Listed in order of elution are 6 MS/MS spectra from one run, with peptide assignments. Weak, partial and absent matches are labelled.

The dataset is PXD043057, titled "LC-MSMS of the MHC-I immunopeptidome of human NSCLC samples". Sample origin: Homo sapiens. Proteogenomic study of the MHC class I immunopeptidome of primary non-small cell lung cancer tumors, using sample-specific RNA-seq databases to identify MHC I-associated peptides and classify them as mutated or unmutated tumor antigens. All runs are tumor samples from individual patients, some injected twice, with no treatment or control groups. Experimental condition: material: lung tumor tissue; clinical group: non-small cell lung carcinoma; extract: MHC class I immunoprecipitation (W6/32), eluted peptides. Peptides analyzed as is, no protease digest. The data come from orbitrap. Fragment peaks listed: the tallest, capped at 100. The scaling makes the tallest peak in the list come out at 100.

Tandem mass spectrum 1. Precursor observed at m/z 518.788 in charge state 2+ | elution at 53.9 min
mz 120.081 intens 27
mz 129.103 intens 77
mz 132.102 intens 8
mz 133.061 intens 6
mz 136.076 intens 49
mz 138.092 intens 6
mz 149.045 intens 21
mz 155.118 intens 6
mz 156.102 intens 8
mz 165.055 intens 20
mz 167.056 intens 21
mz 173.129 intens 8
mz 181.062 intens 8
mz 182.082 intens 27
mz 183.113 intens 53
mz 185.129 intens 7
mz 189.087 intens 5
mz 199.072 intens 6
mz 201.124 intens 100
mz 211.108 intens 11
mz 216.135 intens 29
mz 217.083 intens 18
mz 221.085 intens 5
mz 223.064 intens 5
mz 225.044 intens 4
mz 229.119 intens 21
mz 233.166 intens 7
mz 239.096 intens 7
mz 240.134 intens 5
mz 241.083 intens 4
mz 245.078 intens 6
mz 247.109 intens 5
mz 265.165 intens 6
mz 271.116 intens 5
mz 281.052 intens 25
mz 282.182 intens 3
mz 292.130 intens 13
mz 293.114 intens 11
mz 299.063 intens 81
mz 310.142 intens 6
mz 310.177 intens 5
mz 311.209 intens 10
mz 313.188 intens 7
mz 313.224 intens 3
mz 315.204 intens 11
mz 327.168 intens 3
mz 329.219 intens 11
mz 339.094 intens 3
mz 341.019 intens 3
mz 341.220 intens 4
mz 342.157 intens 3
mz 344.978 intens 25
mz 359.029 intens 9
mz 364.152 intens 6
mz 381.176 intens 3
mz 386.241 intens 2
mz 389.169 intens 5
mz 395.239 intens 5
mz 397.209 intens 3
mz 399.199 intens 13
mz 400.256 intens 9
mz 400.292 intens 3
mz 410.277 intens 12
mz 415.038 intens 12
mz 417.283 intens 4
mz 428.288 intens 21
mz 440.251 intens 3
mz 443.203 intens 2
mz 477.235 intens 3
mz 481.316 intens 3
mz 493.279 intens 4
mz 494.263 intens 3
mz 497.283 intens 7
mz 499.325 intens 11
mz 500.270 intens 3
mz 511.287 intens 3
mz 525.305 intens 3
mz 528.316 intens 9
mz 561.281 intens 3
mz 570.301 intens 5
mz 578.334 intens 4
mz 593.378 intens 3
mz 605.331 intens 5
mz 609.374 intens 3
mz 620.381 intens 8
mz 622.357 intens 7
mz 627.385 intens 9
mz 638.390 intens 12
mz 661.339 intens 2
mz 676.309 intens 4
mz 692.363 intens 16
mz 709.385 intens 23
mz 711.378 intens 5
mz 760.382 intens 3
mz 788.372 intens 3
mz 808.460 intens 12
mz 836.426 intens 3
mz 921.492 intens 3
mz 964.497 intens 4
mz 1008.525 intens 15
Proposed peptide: EVVSKIAQY [99%]
What each peak is:
- 136.08: immonium Y
- 182.08: y1
- 201.12: a2
- 211.11: b2-18
- 229.12: b2
- 292.13: y2-18
- 293.11: y2-17
- 310.14: y2
- 310.18: b3-18
- 311.21: SKI-18 internal
- 313.19: IAQ internal
- 313.22: KIA internal
- 315.20: VSK internal
- 329.22: SKI internal
- 364.15: y3-17
- 381.18: y3
- 397.21: b4-18
- 400.26: SKIA internal
- 428.29: VSKI internal
- 477.24: y4-17
- 494.26: y4
- 525.31: b5-18
- 605.33: y5-17
- 622.36: y5
- 638.39: b6-18
- 692.36: y6-17
- 709.39: y6
- 808.46: y7

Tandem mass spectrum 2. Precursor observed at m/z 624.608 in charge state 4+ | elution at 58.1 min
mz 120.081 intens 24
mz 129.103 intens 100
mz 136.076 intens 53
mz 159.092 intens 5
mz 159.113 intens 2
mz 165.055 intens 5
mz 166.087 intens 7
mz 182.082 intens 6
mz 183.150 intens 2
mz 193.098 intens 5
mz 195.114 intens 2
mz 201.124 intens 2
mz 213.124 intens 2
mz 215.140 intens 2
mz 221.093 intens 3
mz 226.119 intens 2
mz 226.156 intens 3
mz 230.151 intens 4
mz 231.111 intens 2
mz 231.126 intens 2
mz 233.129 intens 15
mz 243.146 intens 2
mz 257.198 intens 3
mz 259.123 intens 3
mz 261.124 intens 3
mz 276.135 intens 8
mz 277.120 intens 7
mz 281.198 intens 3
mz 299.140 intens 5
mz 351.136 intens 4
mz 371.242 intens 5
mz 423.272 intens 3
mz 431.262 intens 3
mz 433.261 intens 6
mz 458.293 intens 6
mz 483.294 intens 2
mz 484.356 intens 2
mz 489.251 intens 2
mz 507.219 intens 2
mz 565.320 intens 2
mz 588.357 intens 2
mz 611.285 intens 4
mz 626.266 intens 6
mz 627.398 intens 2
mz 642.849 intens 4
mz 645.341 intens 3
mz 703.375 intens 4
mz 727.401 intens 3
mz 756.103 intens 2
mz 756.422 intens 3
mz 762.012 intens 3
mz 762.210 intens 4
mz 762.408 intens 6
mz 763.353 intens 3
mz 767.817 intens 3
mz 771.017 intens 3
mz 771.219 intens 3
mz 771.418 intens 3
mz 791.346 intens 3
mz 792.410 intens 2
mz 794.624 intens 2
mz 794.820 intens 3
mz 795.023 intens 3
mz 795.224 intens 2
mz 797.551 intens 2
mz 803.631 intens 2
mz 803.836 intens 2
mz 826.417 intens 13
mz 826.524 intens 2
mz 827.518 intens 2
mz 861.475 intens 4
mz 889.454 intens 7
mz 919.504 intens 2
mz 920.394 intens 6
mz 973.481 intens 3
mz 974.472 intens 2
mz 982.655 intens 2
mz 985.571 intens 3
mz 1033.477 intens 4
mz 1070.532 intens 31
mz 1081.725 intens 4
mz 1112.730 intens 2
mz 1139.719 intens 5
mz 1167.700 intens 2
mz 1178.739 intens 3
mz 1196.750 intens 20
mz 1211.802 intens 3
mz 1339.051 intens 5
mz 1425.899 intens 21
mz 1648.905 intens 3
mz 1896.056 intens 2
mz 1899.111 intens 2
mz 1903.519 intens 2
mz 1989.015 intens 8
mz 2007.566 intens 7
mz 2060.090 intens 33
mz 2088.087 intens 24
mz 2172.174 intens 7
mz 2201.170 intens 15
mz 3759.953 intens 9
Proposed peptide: TKGGKKGAKKKVVDPFSKKDWY [90%]
What each peak is:
- 120.08: immonium F
- 136.08: immonium Y
- 159.09: immonium W
- 182.08: y1
- 213.12: b2-17
- 230.15: b2
- 243.15: KGG internal
- 371.24: KGGK internal
- 588.36: PFSKK internal
- 611.29: y4
- 756.10: y20^3
- 826.42: y6
- 973.48: y7
- 1070.53: y8
- 1112.73: b11
- 1211.80: b12
- 1425.90: b14
- 1896.06: y16

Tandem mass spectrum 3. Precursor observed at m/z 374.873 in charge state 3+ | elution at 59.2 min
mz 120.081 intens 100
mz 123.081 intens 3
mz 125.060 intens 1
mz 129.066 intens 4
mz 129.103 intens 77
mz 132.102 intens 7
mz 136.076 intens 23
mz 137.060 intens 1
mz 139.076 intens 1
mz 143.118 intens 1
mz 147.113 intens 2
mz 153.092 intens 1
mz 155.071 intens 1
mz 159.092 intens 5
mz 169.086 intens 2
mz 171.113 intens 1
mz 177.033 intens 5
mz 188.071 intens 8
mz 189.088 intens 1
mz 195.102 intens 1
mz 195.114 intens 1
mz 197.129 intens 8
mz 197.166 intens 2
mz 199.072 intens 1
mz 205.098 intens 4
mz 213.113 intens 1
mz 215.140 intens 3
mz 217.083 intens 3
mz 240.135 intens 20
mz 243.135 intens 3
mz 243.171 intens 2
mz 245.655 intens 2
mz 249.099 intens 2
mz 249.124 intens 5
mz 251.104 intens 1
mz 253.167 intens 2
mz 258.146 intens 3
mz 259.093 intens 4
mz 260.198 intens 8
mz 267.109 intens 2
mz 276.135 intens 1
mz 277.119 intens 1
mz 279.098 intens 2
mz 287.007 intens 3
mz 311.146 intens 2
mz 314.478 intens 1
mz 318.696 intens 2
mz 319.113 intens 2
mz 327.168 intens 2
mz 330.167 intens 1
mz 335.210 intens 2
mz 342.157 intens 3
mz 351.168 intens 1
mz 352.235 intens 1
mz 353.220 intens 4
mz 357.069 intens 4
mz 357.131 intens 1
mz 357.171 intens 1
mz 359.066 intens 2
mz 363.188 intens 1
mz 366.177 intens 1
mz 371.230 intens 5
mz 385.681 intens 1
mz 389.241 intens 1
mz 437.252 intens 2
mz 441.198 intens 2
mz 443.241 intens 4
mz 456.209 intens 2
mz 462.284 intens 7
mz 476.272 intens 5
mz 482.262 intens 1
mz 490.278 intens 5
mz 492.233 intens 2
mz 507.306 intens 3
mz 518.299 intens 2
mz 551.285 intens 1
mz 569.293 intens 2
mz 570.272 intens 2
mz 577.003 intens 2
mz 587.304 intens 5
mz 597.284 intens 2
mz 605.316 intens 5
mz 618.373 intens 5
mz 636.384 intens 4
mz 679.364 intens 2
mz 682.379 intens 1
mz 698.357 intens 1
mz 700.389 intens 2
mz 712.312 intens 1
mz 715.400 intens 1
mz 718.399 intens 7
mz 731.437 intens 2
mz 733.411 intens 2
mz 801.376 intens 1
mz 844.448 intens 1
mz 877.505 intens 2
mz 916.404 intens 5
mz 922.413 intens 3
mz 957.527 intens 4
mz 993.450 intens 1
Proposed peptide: FEKLESEKL [85%]; alternatively TVGFLESELK [10%]
Different peptides fit this precursor.
What each peak is, assuming the first:
- 120.08: immonium F
- 132.10: y1
- 243.17: y2-17
- 249.12: a2
- 260.20: y2
- 277.12: b2
- 330.17: LES internal
- 371.23: y3-18
- 389.24: y3
- 476.27: y4
- 518.30: b4
- 587.30: y5-18
- 605.32: y5
- 700.39: y6-18
- 718.40: y6
- 957.53: y8-18

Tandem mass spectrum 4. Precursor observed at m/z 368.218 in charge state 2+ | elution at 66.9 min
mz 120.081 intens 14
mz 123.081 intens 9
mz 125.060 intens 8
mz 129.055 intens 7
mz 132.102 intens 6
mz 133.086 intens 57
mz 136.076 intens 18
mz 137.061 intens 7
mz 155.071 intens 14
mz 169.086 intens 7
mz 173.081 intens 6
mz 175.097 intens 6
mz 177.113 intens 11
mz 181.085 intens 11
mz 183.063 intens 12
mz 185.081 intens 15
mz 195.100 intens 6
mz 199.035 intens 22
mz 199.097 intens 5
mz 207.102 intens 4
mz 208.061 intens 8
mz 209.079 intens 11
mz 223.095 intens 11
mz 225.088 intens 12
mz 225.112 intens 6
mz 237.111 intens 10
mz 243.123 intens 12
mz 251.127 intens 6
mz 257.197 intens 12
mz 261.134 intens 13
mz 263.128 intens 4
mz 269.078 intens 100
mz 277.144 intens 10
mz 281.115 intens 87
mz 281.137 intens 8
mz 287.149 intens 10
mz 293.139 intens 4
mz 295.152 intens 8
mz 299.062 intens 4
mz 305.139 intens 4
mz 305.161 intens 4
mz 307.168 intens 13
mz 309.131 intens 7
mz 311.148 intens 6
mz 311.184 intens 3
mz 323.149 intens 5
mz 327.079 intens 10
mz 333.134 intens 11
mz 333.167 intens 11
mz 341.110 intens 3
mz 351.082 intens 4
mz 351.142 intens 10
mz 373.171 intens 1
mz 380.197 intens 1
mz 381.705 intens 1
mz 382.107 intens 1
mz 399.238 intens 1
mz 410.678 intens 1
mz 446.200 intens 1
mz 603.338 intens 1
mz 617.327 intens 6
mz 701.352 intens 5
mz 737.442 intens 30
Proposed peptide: none found

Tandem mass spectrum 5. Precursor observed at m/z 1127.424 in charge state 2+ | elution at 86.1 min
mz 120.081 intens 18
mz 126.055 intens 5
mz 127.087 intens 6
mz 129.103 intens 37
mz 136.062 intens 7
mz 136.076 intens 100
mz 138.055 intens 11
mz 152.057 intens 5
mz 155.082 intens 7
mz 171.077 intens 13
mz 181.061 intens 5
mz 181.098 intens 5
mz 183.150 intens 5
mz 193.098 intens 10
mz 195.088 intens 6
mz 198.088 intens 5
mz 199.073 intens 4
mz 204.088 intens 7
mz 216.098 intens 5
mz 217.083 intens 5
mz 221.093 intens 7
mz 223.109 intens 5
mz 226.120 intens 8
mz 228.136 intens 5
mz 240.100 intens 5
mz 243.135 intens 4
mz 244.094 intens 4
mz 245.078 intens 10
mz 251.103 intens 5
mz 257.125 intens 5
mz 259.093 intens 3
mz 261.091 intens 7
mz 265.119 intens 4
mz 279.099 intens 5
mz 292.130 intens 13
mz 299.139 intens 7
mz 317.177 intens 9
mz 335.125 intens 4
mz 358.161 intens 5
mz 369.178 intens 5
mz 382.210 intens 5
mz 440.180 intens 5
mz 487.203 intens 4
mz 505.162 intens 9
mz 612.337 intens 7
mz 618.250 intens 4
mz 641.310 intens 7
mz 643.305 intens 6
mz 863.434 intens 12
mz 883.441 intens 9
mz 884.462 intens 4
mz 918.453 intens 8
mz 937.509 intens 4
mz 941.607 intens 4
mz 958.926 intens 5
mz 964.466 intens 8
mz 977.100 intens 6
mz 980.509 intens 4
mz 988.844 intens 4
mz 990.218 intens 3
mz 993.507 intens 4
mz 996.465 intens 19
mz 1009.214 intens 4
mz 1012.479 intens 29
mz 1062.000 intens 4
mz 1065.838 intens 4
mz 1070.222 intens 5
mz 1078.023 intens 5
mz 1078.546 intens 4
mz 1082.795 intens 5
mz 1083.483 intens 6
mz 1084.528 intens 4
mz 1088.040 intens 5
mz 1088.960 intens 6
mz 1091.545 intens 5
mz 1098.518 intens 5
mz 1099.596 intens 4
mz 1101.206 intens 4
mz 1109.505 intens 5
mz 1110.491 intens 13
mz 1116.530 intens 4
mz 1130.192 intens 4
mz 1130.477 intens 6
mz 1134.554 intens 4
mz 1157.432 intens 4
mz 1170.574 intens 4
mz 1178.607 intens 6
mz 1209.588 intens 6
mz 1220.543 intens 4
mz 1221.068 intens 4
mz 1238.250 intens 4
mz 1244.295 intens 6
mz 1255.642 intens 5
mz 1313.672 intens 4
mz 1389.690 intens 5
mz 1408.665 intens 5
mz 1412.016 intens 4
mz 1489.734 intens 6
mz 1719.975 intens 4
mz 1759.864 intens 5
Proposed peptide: unknown

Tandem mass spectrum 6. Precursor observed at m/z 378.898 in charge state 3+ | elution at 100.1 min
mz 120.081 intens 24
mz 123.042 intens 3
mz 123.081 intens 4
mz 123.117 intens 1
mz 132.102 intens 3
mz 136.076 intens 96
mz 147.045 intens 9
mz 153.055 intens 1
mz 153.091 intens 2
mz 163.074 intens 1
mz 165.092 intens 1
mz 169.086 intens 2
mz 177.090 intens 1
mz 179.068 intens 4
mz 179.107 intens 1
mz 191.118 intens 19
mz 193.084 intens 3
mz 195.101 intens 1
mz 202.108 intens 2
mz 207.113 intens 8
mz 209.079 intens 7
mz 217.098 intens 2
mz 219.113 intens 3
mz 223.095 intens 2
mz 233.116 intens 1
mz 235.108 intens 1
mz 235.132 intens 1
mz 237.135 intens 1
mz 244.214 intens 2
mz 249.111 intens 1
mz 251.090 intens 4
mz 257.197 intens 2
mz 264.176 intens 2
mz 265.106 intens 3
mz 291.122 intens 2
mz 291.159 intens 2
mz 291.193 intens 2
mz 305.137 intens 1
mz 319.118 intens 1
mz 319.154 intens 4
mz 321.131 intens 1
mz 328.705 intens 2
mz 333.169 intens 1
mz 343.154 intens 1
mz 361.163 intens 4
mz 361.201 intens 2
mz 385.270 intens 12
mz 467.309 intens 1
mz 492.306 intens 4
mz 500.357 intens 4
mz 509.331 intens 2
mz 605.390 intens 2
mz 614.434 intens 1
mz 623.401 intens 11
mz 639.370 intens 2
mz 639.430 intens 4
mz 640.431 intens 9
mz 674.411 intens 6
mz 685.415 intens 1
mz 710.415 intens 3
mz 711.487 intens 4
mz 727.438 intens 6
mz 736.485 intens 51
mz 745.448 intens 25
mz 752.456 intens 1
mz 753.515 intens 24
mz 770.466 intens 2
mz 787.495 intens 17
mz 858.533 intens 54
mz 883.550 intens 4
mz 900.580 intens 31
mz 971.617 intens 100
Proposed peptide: YAFPRVRII [90%]
What each peak is:
- 120.08: immonium F
- 132.10: y1
- 136.08: immonium Y
- 191.12: AF-28 internal
- 207.11: a2
- 217.10: b2-18
- 219.11: AF internal
- 235.11: b2
- 500.36: y4
- 509.33: PRVR internal
- 639.43: y5-17
- 736.49: y6-17
- 753.52: y6
- 883.55: y7-17
- 900.58: y7
- 971.62: y8